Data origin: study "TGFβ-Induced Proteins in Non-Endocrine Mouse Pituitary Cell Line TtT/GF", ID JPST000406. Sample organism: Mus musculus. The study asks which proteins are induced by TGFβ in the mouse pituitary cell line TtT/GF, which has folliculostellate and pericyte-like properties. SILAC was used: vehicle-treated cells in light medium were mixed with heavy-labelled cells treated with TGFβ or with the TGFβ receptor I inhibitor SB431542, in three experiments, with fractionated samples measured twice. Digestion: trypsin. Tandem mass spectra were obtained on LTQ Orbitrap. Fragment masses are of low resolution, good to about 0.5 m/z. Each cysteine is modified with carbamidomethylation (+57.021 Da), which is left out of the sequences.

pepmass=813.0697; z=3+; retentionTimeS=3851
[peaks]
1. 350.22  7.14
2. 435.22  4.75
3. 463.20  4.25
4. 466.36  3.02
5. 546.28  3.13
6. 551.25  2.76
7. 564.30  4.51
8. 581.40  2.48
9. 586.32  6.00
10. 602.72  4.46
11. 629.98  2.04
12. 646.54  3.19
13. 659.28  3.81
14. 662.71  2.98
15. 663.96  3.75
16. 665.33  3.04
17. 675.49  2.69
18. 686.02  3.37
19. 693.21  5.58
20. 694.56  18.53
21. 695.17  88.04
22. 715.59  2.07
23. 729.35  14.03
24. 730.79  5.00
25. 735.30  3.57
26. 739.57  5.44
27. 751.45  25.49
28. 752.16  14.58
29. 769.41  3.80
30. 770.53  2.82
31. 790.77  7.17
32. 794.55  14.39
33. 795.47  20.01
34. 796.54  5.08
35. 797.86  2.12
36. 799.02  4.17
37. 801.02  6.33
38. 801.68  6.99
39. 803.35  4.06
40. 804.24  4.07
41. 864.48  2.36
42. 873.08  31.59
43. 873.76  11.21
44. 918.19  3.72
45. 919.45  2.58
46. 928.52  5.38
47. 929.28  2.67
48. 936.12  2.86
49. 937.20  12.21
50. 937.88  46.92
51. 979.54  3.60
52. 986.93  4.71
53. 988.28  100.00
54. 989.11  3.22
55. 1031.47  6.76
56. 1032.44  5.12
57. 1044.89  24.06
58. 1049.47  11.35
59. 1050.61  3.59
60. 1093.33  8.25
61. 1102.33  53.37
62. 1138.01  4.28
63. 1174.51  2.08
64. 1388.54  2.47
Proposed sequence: YADLTEDQLPSCESLK(+6.02)DTIAR(+6.02) - 0.99
Molecular formula: C90[13C]12H165N27O39S
Theoretical neutral mass: 2436.1881 Da
Precursor error: -0.4 ppm
Bonds covered: 11 of 20
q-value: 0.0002
Protein match: Phosphoglycerate mutase 1 (Pgam1, Q9DBJ1)
Residues: 142-162
Measured neutral mass: 2436.187 Da
Assignments: 350.22 [b3+] | 463.20 [b4+] | 466.36 [y4+] | 546.28 [b5-H2O+] | 581.40 [y5+] | 646.54 [y11++] | 693.21 [b6+] | 695.17 [y12++] | 715.59 [y6+] | 751.45 [y13++] | 873.08 [y15++] | 919.45 [b8-NH3+] | 937.88 [y16++] | 988.28 [y17++] | 1031.47 [b9-H2O+] | 1044.89 [y18++ or y9+] | 1049.47 [b9+] | 1050.61 [b9+ isotope] | 1093.33 [y19-H2O++ or b19++] | 1102.33 [y19++]